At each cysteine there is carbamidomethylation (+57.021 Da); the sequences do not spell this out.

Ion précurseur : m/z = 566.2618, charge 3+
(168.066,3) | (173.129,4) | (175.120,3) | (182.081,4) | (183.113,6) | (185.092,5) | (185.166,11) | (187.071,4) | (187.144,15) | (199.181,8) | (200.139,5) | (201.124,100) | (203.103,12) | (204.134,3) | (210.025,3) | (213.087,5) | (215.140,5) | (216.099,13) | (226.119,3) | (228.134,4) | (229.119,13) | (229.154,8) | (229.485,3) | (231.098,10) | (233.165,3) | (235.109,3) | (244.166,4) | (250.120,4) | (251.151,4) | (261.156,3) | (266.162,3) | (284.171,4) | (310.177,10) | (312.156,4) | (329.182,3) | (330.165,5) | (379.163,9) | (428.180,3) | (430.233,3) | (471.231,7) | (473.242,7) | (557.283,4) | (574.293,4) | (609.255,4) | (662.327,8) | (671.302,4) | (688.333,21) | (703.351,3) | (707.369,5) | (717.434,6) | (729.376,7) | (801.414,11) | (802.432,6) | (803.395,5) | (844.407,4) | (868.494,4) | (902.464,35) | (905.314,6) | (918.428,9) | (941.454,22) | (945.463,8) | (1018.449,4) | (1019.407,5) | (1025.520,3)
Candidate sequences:
1) TETNYFPDSMNLHK - high
PTMs: none
Theoretical neutral mass: 1695.7563 Da
Precursor error: +4.3 ppm
Cleavages seen: 6 of 13
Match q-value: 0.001
Precursor neutral mass: 1695.764 Da
Order not fixed by the main ion series: T1-E2, T3-Y5, S9-L12, H13-K14
Labelled peaks: 941.454 y8+, 203.103 a2+, 231.098 b2+, 471.231 y8++, 729.376 y6+, 213.087 b2-H2O+, 844.407 y7+, 609.255 b5+, 284.171 y2+, 428.180 b4-H2O+, 266.162 y2-H2O+
Likely co-fragmented peptide: DITINTYYK (2+, m/z 565.79): 229.119 b2+, 310.177 y2+, 330.165 b3+, 473.242 y3+, 574.293 y4+, 688.333 y5+, 801.414 y6+, 902.464 y7+

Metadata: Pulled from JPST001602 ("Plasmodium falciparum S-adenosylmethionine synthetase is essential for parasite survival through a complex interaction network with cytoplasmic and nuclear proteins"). Experimental condition: organism: Plasmodium falciparum; strain: NF54; extract: streptavidin pull-down of biotinylated proteins; method: nanoLC-MS/MS Orbitrap Exploris 480 DDA positive mode. The digesting enzyme was trypsin. Fragmentation method: HCD.